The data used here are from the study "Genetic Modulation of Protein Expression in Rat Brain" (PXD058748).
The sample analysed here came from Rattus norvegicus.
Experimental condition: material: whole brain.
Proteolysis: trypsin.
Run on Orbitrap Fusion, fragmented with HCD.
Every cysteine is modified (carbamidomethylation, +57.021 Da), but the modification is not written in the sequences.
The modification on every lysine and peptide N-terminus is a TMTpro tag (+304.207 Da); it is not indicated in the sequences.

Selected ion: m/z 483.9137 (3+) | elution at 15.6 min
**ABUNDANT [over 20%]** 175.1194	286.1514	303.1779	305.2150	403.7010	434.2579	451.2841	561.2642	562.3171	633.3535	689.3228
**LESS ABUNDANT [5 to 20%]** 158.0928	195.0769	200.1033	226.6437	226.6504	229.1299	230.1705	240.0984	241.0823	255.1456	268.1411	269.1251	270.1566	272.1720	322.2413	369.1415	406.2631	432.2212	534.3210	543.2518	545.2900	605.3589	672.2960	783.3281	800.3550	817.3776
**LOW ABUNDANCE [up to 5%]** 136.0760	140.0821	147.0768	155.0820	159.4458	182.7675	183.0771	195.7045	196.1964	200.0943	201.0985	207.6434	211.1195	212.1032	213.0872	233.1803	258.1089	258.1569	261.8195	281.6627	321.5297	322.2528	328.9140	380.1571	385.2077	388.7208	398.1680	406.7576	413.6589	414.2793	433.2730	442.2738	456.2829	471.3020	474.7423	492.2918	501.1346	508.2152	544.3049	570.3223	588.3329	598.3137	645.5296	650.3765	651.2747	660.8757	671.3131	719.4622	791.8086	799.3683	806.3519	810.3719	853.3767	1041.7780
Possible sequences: {"EQAQQEEQR": "99%"}
Monoisotopic mass: 1448.7180 Da | Protein: Transcription factor EB (Tfeb, A0A8I6ATP3) | Organism: Rattus norvegicus | Measured neutral mass: 1448.719 Da
Annotation:
434.2579  b(1)
562.3171  b(2)
175.1194  y(1)
303.1779  y(2)
305.2150  intact tag
561.2642  y(4)
689.3228  y(5)
633.3535  b(3)
286.1514  y(2)-NH3
800.3550  y(6)-NH3
158.0928  y(1)-NH3
240.0984  QE-H2O internal
406.2631  a(1)
432.2212  y(3)
672.2960  y(5)-NH3
534.3210  a(2)
543.2518  y(4)-H2O
605.3589  a(3)
545.2900  b(2)-NH3
200.1033  QA internal
817.3776  y(6)
544.3049  b(2)-H2O
799.3683  y(6)-H2O
671.3131  y(5)-H2O
258.1089  QE internal